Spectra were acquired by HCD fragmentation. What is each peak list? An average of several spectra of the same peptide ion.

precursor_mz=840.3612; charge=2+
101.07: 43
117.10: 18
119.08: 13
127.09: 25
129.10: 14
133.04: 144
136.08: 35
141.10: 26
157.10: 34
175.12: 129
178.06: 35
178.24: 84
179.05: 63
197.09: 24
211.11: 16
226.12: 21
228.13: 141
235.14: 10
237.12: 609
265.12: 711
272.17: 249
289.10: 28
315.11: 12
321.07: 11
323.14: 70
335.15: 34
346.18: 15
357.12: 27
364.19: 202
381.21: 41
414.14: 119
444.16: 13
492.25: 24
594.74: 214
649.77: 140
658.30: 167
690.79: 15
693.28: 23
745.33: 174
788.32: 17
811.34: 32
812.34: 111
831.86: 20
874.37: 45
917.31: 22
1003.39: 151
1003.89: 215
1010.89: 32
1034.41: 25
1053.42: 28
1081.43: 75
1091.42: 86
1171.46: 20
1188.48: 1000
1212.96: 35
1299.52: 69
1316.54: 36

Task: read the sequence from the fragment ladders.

Precursor at m/z 840.3612 and 2+, hence neutral mass 1678.708 Da.

With water plus a proton (19.018) as the starting point, the y ladder from the C-terminus reads:
y1 175.12: +156.10 = R
y2 272.17: +97.05 = P
y? 658.30: +386.13 = an unassigned stretch
y? 745.33: +87.03 = S
y? 874.37: +129.04 = E
y? 1034.41: +160.04 = perhaps C + G (order unknown)
y? 1091.42: +57.01 = G
y? 1188.48: +97.06 = P
y? 1316.54: +128.06 = Q
From the last y ion to the intact peptide (MH+): 363.18 = an unassigned stretch

We read the b series from the N-terminus, starting from a proton (1.007):
b2 265.12: +264.11 = perhaps T + Y (order unknown)
b3 364.19: +99.07 = V
b4 492.25: +128.06 = Q

Combined: <264.11>VQPG<160.04>ES<386.13>PR. These steps give only the mass of each gap.

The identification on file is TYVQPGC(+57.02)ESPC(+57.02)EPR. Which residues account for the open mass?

TY accounts for the 264.11 gap (calc. 264.111).
C(+57.02) accounts for the 160.04 gap (calc. 160.031).
PC(+57.02)E accounts for the 386.13 gap (calc. 386.126).
Whole peptide: calculated 1678.708 Da, measured 1678.708.

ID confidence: 99%
Fragment ions: 175.12 [y(1)+] | 272.17 [y(2)+] | 658.30 [y(5)+] | 745.33 [y(6)+] | 874.37 [y(7)+] | 1034.41 [y(8)+] | 1091.42 [y(9)+] | 1188.48 [y(10)+] | 594.74 [y(10)++] | 1316.54 [y(11)+] | 265.12 [b(2)+] | 364.19 [b(3)+] | 492.25 [b(4)+] | 1171.46 [y(10)-NH3+] | 1299.52 [y(11)-NH3+] | 649.77 [y(11)-H2O++] | 346.18 [b(3)-H2O+] | 237.12 [a(2)+] | 226.12 [int(QP)] | 228.13 [int(VQ)] | 315.11 [int(PGC(+57.02))] | 444.16 [int(PGC(+57.02)E)] | 101.07 [Q immonium] | 133.04 [C(cam) immonium] | 136.08 [Y immonium]